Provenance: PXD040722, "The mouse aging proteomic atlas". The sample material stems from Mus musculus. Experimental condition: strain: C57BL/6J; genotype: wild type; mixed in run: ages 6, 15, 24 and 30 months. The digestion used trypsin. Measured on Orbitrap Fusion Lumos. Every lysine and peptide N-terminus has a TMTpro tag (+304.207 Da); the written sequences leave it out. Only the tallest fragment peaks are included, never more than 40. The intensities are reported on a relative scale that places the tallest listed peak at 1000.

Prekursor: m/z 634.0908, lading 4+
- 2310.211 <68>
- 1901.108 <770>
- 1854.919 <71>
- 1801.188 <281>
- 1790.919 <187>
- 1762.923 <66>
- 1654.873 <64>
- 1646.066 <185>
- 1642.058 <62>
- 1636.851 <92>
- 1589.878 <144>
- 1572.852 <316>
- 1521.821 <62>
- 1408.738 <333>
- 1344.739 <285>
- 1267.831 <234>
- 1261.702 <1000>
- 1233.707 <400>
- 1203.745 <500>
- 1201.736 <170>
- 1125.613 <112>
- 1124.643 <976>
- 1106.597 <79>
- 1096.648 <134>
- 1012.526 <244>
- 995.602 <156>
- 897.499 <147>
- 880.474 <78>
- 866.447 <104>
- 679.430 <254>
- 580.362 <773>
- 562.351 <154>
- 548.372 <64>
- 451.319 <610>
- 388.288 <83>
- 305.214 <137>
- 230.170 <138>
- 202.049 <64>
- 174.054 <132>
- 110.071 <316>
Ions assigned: 110.071 is imm. H | 305.214 is cleaved tag | 451.319 is y1 | 562.351 is y2-H2O | 580.362 is y2 | 679.430 is y3 | 880.474 is y4-NH3 | 897.499 is y4 | 995.602 is b3 | 1012.526 is y5 | 1096.648 is a4 | 1124.643 is b4 | 1125.613 is y6 | 1233.707 is a5 | 1261.702 is b5 | 1344.739 is b6-CH4SO | 1408.738 is b6 | 1521.821 is b7 | 1572.852 is b8-CH4SO | 1636.851 is b8 | 1790.919 is b9-CH4SO | 1854.919 is b9
Ranking:
  KEEEHM[+15.9949]IDW[+31.9898]VEK | fairly confident, 85%
Modified residues: oxidation on M6 and dioxidation on W9; Elemental formula: C93[13C]21H180N20[15N]6O35S; Calculated mass: 2532.3352 Da; Precursor error: -0.4 ppm; Cleavages seen: 9 of 11; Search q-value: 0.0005; From protein: ATP synthase peripheral stalk subunit b, mitochondrial (Atp5pb, Q9CQQ7); Protein positions: 210-221; Protein's organism: Mus musculus; Measured neutral mass: 2532.334 Da; Order not shown by the fragments: K1-E3